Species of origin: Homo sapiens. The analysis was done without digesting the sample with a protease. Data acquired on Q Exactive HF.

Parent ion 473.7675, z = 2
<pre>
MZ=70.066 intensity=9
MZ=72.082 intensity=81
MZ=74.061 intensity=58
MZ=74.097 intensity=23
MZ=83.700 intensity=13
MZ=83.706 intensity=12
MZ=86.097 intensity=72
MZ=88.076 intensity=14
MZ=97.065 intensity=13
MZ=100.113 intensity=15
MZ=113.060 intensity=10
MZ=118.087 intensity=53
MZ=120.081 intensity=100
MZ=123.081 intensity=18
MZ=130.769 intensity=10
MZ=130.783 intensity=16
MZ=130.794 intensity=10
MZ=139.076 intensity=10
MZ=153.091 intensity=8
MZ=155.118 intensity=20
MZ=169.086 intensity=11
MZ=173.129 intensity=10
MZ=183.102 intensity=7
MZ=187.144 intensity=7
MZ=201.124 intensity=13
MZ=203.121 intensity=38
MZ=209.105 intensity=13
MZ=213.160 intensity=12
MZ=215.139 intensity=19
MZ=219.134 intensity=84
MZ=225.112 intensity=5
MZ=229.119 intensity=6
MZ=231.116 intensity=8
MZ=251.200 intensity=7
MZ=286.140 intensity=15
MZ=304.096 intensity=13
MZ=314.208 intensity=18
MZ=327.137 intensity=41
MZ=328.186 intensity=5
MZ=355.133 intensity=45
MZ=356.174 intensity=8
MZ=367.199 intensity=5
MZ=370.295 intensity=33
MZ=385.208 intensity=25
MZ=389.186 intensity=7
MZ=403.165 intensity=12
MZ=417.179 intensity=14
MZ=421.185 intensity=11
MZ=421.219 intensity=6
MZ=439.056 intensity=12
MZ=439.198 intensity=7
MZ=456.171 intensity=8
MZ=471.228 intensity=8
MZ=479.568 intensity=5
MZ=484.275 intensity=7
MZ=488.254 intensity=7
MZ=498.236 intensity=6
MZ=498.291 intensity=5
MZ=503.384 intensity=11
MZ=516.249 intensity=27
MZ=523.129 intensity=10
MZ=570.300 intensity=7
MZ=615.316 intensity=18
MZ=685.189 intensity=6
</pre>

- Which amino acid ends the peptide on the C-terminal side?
  Valine (V).

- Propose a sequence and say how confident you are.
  {"VMGDLVLTV": 0.99}

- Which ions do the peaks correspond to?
  72.082 -> Imm-V; 74.061 -> Imm-T; 86.097 -> Imm-L/I; 118.087 -> y1; 201.124 -> y2-18; 203.121 -> a2; 219.134 -> y2; 231.116 -> b2; 286.140 -> int GDL; 304.096 -> int MGD; 314.208 -> y3-18; 328.186 -> int DLV; 385.208 -> int GDLV; 403.165 -> b4; 417.179 -> int MGDL; 488.254 -> a5; 498.236 -> b5-18; 516.249 -> b5; 615.316 -> b6

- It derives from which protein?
  TYRO protein tyrosine kinase-binding protein (TYROBP, O43914), residues 47 to 55.

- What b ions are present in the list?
  b2, b4, b5 and b6.

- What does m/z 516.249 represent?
  It is b5 at m/z 516.249: the first 5 residues (VMGDL), charge 1+.